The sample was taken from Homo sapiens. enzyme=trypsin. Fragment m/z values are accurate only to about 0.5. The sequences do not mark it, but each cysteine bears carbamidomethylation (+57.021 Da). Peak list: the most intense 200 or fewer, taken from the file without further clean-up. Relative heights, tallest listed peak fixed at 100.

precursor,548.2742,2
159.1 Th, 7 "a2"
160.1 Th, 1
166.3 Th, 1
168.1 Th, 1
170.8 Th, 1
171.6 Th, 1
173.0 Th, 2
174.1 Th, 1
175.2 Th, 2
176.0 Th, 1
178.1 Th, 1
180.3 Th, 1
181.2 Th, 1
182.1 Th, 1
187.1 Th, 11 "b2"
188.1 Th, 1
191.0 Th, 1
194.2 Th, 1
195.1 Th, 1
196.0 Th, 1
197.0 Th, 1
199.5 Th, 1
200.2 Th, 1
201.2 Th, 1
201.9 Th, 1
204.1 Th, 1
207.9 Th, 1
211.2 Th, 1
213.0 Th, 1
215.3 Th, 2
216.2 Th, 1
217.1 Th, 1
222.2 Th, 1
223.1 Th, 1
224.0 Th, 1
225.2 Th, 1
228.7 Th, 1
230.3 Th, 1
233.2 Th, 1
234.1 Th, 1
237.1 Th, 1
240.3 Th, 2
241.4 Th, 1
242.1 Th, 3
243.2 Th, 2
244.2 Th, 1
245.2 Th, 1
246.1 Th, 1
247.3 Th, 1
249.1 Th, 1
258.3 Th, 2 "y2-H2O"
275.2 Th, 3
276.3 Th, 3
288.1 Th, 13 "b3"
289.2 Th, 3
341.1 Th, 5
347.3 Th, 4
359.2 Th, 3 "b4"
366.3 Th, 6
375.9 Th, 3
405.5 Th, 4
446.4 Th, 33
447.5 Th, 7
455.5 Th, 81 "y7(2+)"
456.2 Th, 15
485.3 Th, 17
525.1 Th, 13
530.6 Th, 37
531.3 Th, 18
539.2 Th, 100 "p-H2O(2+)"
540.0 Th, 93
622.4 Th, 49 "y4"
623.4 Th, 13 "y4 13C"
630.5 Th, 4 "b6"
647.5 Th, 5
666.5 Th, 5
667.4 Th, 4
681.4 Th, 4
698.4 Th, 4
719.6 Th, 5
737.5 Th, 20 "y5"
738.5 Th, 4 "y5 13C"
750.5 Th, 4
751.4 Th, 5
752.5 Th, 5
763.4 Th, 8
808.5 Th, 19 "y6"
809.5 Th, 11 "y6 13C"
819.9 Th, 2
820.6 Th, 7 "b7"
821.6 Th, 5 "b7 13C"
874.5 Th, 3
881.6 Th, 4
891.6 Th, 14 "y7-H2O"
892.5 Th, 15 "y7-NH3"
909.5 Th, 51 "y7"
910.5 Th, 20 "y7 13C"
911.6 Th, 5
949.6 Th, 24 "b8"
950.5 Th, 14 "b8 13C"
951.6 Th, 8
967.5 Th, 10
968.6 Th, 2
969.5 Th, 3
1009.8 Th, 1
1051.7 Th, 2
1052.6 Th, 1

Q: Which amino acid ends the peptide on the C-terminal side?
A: Lysine, written K.

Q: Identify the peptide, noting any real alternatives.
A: SVTADRW[Trp->Kynurenin]EK (90%)

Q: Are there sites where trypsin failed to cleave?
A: 1, namely after R6.